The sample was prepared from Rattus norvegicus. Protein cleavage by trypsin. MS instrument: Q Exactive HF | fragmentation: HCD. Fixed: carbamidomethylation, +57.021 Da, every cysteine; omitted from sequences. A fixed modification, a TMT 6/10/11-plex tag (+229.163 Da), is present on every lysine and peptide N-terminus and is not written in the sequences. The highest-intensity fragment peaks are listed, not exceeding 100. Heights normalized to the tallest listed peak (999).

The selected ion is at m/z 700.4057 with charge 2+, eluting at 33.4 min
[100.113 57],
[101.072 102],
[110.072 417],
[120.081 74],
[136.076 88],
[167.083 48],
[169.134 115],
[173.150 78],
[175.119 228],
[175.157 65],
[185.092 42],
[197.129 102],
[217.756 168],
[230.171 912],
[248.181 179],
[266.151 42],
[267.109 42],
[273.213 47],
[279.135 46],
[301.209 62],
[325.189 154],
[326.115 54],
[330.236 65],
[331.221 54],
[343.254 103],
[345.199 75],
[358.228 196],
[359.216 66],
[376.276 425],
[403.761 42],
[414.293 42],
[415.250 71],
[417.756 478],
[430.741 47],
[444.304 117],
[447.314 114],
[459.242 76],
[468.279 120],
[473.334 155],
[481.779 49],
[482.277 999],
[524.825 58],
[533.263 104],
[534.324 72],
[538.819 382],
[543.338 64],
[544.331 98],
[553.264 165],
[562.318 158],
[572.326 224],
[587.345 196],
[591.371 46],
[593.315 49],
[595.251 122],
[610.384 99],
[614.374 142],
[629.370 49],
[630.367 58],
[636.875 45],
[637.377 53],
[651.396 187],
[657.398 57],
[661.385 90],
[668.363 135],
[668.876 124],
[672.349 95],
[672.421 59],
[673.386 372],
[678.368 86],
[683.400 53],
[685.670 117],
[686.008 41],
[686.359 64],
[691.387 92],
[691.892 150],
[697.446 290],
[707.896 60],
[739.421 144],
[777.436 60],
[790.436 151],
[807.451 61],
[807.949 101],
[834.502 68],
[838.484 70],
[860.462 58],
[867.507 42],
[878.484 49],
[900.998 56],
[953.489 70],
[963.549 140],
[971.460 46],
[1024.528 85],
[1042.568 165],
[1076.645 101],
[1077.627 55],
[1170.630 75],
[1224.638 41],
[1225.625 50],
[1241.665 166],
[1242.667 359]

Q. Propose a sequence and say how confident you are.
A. QGFVEYAK
Chance of being right: 0.99
Next best: none

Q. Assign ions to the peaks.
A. 376.276 y1; 447.314 y2; 610.384 y3; 739.421 y4; 838.484 y5; 1042.568 y7; 358.228 b1; 415.250 b2; 562.318 b3; 661.385 b4; 790.436 b5; 953.489 b6; 1024.528 b7; 330.236 a1; 534.324 a3; 691.387 precursor-H2O++; 691.892 precursor-NH3++; 101.072 Q immonium; 120.081 F immonium; 136.076 Y immonium; 230.171 intact tag

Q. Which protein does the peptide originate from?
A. Large ribosomal subunit protein uL10m (Mrpl10, P0C2C4), residues 190 to 197 (shared; other genes: 1).

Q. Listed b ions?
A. b1, b2, b3, b4, b5, b6 and b7.